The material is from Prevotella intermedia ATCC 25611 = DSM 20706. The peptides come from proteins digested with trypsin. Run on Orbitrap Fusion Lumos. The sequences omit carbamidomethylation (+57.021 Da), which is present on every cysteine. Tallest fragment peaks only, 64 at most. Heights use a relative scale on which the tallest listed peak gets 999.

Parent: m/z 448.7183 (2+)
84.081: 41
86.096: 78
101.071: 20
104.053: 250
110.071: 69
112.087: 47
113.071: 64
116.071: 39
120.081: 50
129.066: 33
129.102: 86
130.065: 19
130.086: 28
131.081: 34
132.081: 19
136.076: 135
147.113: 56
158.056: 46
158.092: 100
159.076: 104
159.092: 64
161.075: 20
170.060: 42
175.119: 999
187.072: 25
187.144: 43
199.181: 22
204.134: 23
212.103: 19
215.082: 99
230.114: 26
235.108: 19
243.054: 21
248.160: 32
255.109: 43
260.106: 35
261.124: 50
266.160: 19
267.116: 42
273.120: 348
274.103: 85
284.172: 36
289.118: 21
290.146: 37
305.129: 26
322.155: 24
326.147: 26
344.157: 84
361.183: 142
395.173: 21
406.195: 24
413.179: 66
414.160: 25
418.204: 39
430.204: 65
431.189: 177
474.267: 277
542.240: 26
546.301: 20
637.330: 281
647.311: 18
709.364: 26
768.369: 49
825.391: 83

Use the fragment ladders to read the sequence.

A precursor at m/z 448.7183 with charge 2+ means a neutral mass of 895.422 Da.

In the y series, reading runs from the C-terminus and begins at water plus a proton (19.018):
y1 175.119: +156.101 = R
y ion 361.183: +186.064 = possibly W, or A + D, or E + G (order not shown)
y ion 474.267: +113.084 = L/I
y ion 637.330: +163.063 = Y
y ion 768.369: +131.039 = M
y ion 825.391: +57.022 = G
From the last y ion to the whole peptide (MH+): 71.04 = A

b ladder from the N-terminus, baseline proton = 1.007:
b ion 129.066: +128.059 = possibly Q, or A + G (order not shown)
b ion 260.106: +131.040 = M

So far the sequence reads AGMYL(186.064 Da)R, with masses in place of the unread parts. L = Leu or Ile.

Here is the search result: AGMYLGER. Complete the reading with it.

Gap 186.064 -> GE (186.064)
Whole peptide: calculated 895.422 Da, measured 895.422.

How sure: 99%
Marked peaks: 175.119: y1, 361.183: y3, 474.267: y4, 637.330: y5, 768.369: y6, 825.391: y7, 129.066: b2, 260.106: b3, 158.092: y1-NH3, 344.157: y3-NH3, 101.071: a2, 159.076: internal GE-CO, 187.072: internal GE, 86.096: imm(L/I), 104.053: imm(M), 112.087: imm(R-NH3), 136.076: imm(Y)